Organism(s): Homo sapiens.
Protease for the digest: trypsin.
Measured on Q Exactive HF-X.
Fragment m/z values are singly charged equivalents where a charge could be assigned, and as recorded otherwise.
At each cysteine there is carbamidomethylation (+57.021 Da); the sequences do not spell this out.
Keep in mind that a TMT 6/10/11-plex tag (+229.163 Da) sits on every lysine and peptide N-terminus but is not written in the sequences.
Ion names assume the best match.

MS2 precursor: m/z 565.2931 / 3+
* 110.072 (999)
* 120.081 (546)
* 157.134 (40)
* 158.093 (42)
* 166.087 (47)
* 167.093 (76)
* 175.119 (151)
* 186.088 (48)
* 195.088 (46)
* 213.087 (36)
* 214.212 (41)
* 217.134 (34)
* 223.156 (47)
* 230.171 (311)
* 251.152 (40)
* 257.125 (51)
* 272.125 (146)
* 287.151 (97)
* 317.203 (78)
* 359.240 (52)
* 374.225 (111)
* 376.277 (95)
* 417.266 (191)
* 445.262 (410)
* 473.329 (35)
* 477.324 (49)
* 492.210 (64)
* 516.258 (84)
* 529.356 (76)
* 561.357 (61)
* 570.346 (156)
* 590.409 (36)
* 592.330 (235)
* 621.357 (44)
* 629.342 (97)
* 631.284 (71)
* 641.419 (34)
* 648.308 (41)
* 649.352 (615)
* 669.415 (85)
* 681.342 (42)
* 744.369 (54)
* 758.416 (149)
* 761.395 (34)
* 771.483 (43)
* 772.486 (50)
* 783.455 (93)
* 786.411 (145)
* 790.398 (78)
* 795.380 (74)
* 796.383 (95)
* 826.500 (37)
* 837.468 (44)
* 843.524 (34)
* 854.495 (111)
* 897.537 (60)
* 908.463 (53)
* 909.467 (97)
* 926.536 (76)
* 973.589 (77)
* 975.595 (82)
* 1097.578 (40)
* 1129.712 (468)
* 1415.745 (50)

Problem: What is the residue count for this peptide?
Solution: Number of residues: 13.

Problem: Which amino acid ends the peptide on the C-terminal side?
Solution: Phenylalanine (F).

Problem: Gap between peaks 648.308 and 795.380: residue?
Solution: Spacing 147.072 -> phenylalanine (F), residue mass 147.068.

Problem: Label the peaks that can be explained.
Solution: 166.087 -> y(1) +F, 492.210 -> y(4) +PDN, 648.308 -> y(5) +R, 795.380 -> y(6) +F, 908.463 -> y(7) +L, 317.203 -> b(1) +S, 374.225 -> b(2) +G, 445.262 -> b(3) +A, 592.330 -> b(4) +F, 649.352 -> b(5) +G, 786.411 -> b(6) +H, 631.284 -> y(5)-NH3, 417.266 -> a(3), 621.357 -> a(5), 758.416 -> a(6), 167.093 -> int(GH-CO), 195.088 -> int(GH), 213.087 -> int(PD), 223.156 -> int(HL-CO), 251.152 -> int(HL), 516.258 -> int(FRPD), 110.072 -> imm. H, 120.081 -> imm. F, 230.171 -> intact tag

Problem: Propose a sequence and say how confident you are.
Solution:
- SGAFGHLFRPDNF | 99%

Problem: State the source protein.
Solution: Tubulin beta-3 chain (TUBB3, Q13509), residues 78 to 90.

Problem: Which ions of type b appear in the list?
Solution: b1, b2, b3, b4, b5 and b6.

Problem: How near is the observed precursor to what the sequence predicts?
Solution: Calculated m/z 565.2931 implies an error of 0.0 ppm.